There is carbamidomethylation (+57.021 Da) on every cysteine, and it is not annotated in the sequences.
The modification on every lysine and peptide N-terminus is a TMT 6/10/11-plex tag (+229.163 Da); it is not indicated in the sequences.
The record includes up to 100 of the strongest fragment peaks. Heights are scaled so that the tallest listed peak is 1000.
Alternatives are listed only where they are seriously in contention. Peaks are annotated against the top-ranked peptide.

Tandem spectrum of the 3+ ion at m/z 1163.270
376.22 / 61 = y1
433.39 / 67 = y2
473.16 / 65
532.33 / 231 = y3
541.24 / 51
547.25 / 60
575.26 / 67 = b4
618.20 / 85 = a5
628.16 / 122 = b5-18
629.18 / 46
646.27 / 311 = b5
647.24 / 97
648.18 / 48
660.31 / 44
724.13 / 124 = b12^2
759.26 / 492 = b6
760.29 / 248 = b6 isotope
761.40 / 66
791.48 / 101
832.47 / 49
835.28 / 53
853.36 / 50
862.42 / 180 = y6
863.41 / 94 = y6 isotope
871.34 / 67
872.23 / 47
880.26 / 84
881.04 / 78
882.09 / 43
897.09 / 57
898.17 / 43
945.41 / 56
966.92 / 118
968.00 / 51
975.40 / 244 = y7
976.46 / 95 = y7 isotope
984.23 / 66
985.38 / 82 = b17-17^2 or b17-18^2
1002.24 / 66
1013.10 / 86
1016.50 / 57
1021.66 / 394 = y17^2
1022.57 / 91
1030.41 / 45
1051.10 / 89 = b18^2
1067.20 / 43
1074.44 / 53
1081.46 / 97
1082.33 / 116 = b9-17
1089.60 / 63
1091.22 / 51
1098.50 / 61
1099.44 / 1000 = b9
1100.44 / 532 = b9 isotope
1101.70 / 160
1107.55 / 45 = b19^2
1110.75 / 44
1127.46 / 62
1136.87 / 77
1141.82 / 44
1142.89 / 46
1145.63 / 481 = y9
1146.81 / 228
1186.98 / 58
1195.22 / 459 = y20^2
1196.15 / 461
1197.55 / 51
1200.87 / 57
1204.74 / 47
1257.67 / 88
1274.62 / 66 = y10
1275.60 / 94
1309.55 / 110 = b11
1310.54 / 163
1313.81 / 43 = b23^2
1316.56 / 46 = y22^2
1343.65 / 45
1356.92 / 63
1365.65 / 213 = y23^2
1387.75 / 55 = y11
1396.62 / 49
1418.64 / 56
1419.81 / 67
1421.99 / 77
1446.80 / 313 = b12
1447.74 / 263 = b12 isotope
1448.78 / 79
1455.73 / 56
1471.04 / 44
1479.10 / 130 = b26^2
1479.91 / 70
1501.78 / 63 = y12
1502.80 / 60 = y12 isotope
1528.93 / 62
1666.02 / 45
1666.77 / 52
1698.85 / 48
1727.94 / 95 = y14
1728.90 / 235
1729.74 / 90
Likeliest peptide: SGNSALPQDPLHPGCPENLEGILTNDVGK - 0.99
PTMs: only the fixed ones | Molecular formula: C144[13C]8H245N39[15N]2O50S | Matched intensity: 59% | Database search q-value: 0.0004 | Protein match: Multidrug and toxin extrusion protein 1 (SLC47A1, Q96FL8) | Location: 483-511 | Species: Homo sapiens | Neutral mass: 3486.788 Da | Order not shown by the fragments: S1-S4, Q8-D9, P10-L11, P13-C15, P16-E17, G21-I22, T24-D26

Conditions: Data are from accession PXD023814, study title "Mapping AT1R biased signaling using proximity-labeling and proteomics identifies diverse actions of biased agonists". The material is from Homo sapiens. Proteolytic enzyme: trypsin. The technique used to fragment the peptides was CID. Low-resolution MS/MS; allow 0.5 m/z on fragment masses.